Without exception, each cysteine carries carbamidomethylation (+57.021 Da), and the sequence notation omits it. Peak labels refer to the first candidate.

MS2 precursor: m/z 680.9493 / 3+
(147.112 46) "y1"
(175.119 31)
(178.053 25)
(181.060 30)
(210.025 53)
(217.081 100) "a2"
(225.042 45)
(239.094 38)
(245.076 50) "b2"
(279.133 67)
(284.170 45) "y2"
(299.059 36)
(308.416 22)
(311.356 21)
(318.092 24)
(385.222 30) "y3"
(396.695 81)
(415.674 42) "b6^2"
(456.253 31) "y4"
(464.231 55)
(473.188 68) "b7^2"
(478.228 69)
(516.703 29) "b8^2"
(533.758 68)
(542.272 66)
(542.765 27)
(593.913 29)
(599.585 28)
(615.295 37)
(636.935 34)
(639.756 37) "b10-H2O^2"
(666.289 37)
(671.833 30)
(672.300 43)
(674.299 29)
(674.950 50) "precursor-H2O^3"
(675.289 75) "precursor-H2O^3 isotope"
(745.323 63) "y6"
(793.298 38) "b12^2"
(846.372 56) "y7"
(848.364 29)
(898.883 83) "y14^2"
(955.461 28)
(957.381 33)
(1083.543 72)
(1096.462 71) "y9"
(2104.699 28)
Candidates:
- DEYERHN(deam)SYTCEATHK | probable
Mods: deamidation on N7
Molecular formula: C84H121N25O33S
Calculated monoisotopic mass: 2039.8279 Da
Order not shown by the fragments: D1-E2, Y3-H6, C11-E12

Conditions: The study covers Homo sapiens and Mus musculus. For digestion, trypsin was used. Analysis was carried out on Q Exactive.